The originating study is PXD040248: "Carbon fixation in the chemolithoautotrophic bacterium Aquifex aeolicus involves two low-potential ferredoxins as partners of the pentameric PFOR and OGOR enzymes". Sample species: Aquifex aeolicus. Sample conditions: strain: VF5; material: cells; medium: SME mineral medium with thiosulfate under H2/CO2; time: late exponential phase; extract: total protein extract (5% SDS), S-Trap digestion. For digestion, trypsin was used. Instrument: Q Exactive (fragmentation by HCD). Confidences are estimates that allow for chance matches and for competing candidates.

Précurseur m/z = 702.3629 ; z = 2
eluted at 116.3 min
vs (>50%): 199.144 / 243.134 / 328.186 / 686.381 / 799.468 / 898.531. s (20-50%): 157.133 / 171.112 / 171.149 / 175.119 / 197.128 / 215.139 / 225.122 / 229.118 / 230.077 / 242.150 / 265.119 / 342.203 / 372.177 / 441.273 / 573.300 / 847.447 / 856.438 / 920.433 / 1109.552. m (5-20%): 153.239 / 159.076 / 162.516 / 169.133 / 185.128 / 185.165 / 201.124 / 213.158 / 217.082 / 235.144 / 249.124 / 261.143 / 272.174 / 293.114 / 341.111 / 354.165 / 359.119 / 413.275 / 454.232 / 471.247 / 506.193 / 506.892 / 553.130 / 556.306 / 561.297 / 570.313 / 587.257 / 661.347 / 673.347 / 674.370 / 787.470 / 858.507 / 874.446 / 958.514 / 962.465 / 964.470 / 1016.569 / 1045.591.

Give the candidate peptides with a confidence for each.
GGDEFVIITEAPR - 99%

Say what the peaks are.
- 175.119: y1
- 230.077: b3
- 272.174: y2
- 341.111: b4-H2O
- 359.119: b4
- 506.193: b5
- 573.300: y5
- 686.381: y6
- 799.468: y7
- 898.531: y8
- 1045.591: y9